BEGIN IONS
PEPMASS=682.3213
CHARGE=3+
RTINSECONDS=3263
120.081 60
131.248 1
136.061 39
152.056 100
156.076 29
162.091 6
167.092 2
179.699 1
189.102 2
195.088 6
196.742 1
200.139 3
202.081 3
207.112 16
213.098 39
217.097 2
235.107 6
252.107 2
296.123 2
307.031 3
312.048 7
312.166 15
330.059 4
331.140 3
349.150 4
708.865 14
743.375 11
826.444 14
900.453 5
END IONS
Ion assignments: y1 (156.076), y2 (213.098), y3 (312.166), y8 (826.444), y13++ (708.865), b2 (235.107), b3 (349.150), y2-H2O (195.088), y14-H3PO4++ (743.375), y17-H3PO4++ (900.453), b2-H2O (217.097), b3-H2O (331.140), a2 (207.112), internal SN (202.081), internal NH (252.107), imm F (120.081)
Proposed sequence: FSNIS[Phospho]PENHISLTNVVGH
Estimated confidence: confident, 99%
Chemical formula: C86H134N25O31P
Monoisotopic mass: 2043.9415 Da
Mass error: +0.3 ppm
Share of listed intensity explained: 57%
Protein match: Interferon-inducible double-stranded RNA-dependent protein kinase activator A (PRKRA, O75569)
Residues: 192-209
Protein's organism: Homo sapiens
Precursor neutral mass: 2043.942 Da
Specificity: one end was not made by the enzyme
Order not shown by the fragments: F1-S2, I4-S5, P6-I10, S11-V15

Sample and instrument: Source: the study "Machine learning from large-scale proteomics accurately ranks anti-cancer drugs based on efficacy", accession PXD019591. Sample: Homo sapiens. Recorded for this sample: material: cancer cell line. Proteins were digested with trypsin. Measured on Q Exactive Plus.